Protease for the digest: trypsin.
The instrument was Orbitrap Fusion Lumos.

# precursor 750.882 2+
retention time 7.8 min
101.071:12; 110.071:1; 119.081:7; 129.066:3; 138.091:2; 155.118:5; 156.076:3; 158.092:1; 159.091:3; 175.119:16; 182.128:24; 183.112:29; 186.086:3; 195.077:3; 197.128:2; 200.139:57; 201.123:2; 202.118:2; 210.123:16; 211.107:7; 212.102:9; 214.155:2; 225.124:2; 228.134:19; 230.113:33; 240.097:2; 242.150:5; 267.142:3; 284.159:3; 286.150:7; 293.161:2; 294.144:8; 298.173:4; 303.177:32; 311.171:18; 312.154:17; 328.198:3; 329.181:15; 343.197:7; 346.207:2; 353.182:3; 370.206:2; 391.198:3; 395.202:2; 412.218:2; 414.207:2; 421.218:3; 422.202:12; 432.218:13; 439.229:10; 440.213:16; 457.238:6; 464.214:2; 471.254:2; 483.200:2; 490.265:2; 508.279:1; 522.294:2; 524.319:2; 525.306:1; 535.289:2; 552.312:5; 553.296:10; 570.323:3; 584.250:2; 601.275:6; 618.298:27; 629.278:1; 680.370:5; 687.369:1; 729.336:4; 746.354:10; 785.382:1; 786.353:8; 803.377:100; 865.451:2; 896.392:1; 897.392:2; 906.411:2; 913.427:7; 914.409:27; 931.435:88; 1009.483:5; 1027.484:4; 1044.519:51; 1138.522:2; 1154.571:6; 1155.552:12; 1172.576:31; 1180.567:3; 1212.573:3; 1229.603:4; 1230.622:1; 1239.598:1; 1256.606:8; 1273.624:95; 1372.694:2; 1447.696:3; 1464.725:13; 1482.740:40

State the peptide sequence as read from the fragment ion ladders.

Precursor m/z 750.882, charge 2+, neutral mass 1499.749 Da.

y ladder (C-terminus first), start = water + proton (19.018):
y1 175.119: +156.101 = R
y2 303.177: +128.058 = Q
y3 432.218: +129.041 = E
y4 618.298: +186.080 = W
y5 746.354: +128.056 = Q
y6 803.377: +57.023 = G
y7 931.435: +128.058 = Q
y8 1044.519: +113.084 = L/I
y9 1172.576: +128.057 = Q
y10 1273.624: +101.048 = T
y11 1372.694: +99.070 = V
Last y ion to MH+: 128.06 = Q

b ladder, starting at 1.007 for a proton, read from the N-terminus:
b2 228.134: +227.127 = tentatively A + R, or L/I + N, or Q + V, order unknown
b3 329.181: +101.047 = T
b4 457.238: +128.057 = Q
b5 570.323: +113.085 = L/I

With a calculated mass of 1499.748 Da, QVTQLQGQWEQR is the matched peptide. Telling L from I takes more than these masses.

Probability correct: 99%
Assigned peaks: 101.071 a(1) | 158.092 y(1)-NH3 | 159.091 imm(W) | 175.119 y(1) | 183.112 int VT-H2O | 186.086 int QG | 200.139 a(2) | 201.123 int VT | 202.118 int TQ-CO | 210.123 b(2)-H2O | 211.107 b(2)-NH3 | 212.102 int TQ-H2O | 214.155 int QL-CO | 228.134 b(2) | 230.113 int TQ | 242.150 int QL | 286.150 y(2)-NH3 | 303.177 y(2) | 311.171 b(3)-H2O | 312.154 b(3)-NH3 | 329.181 b(3) | 343.197 int TQL | 370.206 int QLQ | 414.207 y(3)-H2O | 432.218 y(3) | 439.229 b(4)-H2O | 440.213 b(4)-NH3 | 457.238 b(4) | 471.254 int TQLQ | 552.312 b(5)-H2O | 553.296 b(5)-NH3 | 570.323 b(5) | 601.275 y(4)-NH3 | 618.298 y(4) | 680.370 b(6)-H2O | 729.336 y(5)-NH3 | 746.354 y(5) | 786.353 y(6)-NH3 | 803.377 y(6) | 865.451 b(8)-H2O | 913.427 y(7)-H2O | 914.409 y(7)-NH3 | 931.435 y(7) | 1027.484 y(8)-NH3 | 1044.519 y(8) | 1154.571 y(9)-H2O | 1155.552 y(9)-NH3 | 1172.576 y(9) | 1180.567 b(10)-H2O | 1256.606 y(10)-NH3 | 1273.624 y(10) | 1372.694 y(11)